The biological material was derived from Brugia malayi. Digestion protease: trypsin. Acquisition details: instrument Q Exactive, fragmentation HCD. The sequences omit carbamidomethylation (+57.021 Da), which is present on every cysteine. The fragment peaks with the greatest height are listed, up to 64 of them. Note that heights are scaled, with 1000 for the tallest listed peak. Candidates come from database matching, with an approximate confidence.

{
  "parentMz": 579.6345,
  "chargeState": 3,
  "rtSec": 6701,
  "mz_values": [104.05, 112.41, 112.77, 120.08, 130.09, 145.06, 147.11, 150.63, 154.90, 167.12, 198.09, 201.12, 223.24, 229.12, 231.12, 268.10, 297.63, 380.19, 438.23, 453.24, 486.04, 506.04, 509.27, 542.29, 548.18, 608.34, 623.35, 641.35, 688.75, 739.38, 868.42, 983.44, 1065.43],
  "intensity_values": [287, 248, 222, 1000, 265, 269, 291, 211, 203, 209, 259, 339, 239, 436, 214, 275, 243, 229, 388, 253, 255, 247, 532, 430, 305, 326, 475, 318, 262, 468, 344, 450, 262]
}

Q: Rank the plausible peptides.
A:
* VGGGSIAVLDEMVASGFK	99%

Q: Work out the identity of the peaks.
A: Imm-M (104.05) | Imm-F (120.08) | y1-NH3 (130.09) | internal GS (145.06) | y1 (147.11) | internal SI (201.12) | internal LD (229.12) | internal MV (231.12) | y4 (438.23) | b6-H2O (453.24) | y5 (509.27) | b7 (542.29) | y6 (608.34) | b8-H2O (623.35) | b8 (641.35) | y7 (739.38) | y8 (868.42) | y9 (983.44)

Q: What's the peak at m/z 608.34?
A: The annotation at m/z 608.34 is y6, which stands for the last 6 residues (VASGFK), charge 1+.

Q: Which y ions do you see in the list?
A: y1, y4, y5, y6, y7, y8 and y9.

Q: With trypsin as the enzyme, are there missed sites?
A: None present.

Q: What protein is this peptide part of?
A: Trifunctional enzyme subunit alpha, mitochondrial (Bm2467, A0A0H5S3R4), residues 610 to 627.